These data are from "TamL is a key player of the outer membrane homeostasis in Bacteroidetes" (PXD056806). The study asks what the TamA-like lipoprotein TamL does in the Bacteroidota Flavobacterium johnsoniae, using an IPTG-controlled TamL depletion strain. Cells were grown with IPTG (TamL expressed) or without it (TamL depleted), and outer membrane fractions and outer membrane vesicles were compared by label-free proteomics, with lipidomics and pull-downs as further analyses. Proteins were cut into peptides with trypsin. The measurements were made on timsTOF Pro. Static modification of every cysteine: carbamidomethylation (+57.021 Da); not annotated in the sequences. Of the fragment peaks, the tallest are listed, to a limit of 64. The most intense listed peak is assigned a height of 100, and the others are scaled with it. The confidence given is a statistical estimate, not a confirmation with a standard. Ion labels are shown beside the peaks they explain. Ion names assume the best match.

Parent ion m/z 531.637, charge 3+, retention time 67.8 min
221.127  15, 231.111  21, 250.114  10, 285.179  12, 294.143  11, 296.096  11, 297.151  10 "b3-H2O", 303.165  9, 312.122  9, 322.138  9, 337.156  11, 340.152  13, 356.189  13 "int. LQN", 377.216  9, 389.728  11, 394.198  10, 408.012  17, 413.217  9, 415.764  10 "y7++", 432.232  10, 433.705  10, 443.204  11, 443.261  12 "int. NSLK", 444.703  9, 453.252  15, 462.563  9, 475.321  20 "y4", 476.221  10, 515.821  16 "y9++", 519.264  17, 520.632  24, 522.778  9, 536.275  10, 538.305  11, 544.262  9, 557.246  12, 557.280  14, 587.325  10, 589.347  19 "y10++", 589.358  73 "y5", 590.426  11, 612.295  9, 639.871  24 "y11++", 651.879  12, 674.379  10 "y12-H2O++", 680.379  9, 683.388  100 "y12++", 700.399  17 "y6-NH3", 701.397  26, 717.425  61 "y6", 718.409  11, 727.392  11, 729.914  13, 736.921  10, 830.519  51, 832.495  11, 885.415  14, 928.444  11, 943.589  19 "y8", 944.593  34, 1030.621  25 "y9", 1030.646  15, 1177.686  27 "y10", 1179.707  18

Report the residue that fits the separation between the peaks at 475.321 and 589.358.
Measured gap 114.037 versus residue mass 114.043: a match to asparagine (N).

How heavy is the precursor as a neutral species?
Multiplying (m/z − 1.00728) by 3 gives a neutral mass of 1591.889 Da.

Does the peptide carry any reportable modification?
The answer is no.

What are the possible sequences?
{"NISTFSLLQNSLKK": 0.99}

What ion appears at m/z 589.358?
The ion y5 accounts for m/z 589.358: the last 5 residues (NSLKK), charge 1+.

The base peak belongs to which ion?
Assignment for m/z 683.388: y12++, i.e. the last 12 residues (STFSLLQNSLKK), charge 2+.

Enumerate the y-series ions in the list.
y4, y5, y6, y7, y8, y9, y10, y11 and y12.